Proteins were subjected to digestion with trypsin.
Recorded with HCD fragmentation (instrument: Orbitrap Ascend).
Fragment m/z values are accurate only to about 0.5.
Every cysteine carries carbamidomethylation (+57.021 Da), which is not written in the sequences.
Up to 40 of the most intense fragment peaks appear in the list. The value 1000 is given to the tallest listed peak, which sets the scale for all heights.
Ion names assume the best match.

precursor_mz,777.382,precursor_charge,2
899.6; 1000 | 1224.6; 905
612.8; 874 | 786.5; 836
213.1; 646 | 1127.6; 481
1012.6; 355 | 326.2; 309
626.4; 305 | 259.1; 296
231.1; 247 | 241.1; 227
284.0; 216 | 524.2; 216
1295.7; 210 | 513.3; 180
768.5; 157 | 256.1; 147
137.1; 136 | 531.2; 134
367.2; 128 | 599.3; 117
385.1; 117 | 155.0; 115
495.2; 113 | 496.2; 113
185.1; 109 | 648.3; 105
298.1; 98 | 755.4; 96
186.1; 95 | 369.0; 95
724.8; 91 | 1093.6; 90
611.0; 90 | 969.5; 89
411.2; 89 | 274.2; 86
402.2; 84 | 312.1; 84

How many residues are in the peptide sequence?
Residue count: 13.

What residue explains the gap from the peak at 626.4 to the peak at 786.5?
Gap: 160.1 | Match: cysteine (C) with carbamidomethylation | Residue mass: 160.0

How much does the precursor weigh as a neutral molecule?
The value is 1552.749 Da, the product of (m/z − 1.00728) and 2.

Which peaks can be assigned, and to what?
ion	m/z
y1-18	137.1
y1	155.0
a2	231.1
b2-18	241.1
y2	256.1
b2	259.1
b3-18	312.1
y3-18	367.2
y3	385.1
y4-18	495.2
y4	513.3
b5-18	524.2
y10(2+)	612.8
y5	626.4
y11(2+)	648.3
y6	786.5
y7	899.6
y8	1012.6
y9	1127.6
y10	1224.6
y11	1295.7

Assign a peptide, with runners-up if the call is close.
EEAPDILCLQETK(+8)
Match confidence: 99%

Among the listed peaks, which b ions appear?
b2.

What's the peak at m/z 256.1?
The m/z 256.1 peak is y2, meaning the last 2 residues (TK), charge 1+.

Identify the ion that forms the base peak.
That's y7 at m/z 899.6, in other words the last 7 residues (LCLQETK), charge 1+.